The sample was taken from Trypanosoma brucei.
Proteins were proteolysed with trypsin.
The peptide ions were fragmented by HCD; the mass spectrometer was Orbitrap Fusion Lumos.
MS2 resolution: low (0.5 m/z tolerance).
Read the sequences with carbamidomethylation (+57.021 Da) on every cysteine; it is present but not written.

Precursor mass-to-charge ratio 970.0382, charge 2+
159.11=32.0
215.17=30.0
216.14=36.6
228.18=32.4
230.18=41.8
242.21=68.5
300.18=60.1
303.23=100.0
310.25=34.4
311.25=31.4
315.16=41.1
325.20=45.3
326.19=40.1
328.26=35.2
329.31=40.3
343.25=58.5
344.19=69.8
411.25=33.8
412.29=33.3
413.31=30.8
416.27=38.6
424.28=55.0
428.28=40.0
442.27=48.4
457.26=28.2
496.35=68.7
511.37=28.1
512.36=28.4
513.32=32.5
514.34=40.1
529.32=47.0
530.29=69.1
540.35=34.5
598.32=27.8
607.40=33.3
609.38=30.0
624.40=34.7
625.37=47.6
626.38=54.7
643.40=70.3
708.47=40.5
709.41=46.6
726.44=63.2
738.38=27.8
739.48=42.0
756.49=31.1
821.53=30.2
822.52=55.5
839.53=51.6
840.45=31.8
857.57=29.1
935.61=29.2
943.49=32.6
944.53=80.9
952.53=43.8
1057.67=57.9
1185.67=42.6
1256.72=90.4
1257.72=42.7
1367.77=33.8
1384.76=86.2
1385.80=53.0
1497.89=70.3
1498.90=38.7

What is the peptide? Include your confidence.
LQTVIQAQLGENLLDQR
P(correct): 99%

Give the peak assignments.
242.21 -> b2, 303.23 -> y2, 315.16 -> a3, 325.20 -> b3-H2O, 343.25 -> b3, 424.28 -> b4-H2O, 442.27 -> b4, 529.32 -> y9++, 944.53 -> y8, 1057.67 -> y9, 1185.67 -> y10, 1256.72 -> y11, 1257.72 -> y11 iso1, 1384.76 -> y12, 1385.80 -> y12 iso1, 1497.89 -> y13, 1498.90 -> y13 iso1

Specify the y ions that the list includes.
y2, y8, y9, y10, y11, y12 and y13.

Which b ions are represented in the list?
b2, b3 and b4.

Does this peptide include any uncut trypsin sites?
Zero.